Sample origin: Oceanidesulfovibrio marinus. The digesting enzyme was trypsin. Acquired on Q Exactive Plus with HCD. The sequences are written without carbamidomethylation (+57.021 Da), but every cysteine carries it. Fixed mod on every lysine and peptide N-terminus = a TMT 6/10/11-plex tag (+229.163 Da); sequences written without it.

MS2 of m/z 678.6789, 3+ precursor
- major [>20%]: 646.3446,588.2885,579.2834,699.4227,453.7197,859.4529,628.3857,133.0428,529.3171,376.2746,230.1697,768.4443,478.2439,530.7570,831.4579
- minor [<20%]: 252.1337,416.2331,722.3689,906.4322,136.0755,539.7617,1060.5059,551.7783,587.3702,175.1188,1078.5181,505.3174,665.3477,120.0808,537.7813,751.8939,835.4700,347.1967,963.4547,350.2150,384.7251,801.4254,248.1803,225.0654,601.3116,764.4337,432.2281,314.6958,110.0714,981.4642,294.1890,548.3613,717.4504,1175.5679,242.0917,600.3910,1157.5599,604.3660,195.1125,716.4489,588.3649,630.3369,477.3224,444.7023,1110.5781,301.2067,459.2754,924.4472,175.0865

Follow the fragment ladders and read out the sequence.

The neutral mass calculated from the precursor m/z 678.6789 and charge 3+ is 2033.015 Da.

y series (read from the C-terminus; start 19.018, water plus a proton):
y1 376.2746: +357.2568 = K(+229.16)
y2 505.3174: +129.0428 = E
y3 665.3477: +160.0303 = C(+57.02)
y4 722.3689: +57.0212 = G
y? 924.4472: +202.0783 = perhaps A + M, or D + S, or T + T (order unknown)
y? 981.4642: +57.0170 = G
y? 1078.5181: +97.0539 = P
y? 1175.5679: +97.0498 = P
The whole peptide (MH+) lies 858.45 above the last y ion, matching a stretch of undetermined residues

Take a proton (1.007) as the start and read the b series from the N-terminus:
b1 301.2067: +300.1994 = A with the terminal +229.16
b2 416.2331: +115.0264 = D
b3 529.3171: +113.0840 = L/I
b4 628.3857: +99.0686 = V
b5 699.4227: +71.0370 = A
b6 859.4529: +160.0302 = C(+57.02)
b? 1110.5781: +251.1252 = a stretch of undetermined residues

These singly charged ions give only part of the sequence: ADLVACPPG(202.0783 Da)GCEK. Leu and Ile weigh the same, so both are written L.

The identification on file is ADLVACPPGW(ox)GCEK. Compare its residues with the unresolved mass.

- W(ox): calculated 202.074, observed 202.0783
The peptide's calculated mass is 2033.012 Da.

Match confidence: high
Labelled peaks:
- imm(C(cam)), 133.0428
- PP internal, 195.1125
- intact tag, 230.1697
- PPG internal, 252.1337
- b1, 301.2067
- y1, 376.2746
- b2, 416.2331
- y5-H2O++, 453.7197
- y2, 505.3174
- b3, 529.3171
- y7-H2O++, 530.7570
- y7++, 539.7617
- y8-H2O++, 579.2834
- y8++, 588.2885
- a4, 600.3910
- b4, 628.3857
- y3, 665.3477
- b5, 699.4227
- y4, 722.3689
- a6, 831.4579
- b6, 859.4529
- y5-H2O, 906.4322
- y5, 924.4472
- y6-H2O, 963.4547
- y6, 981.4642
- y7-H2O, 1060.5059
- y7, 1078.5181
- b9, 1110.5781
- y8-H2O, 1157.5599
- y8, 1175.5679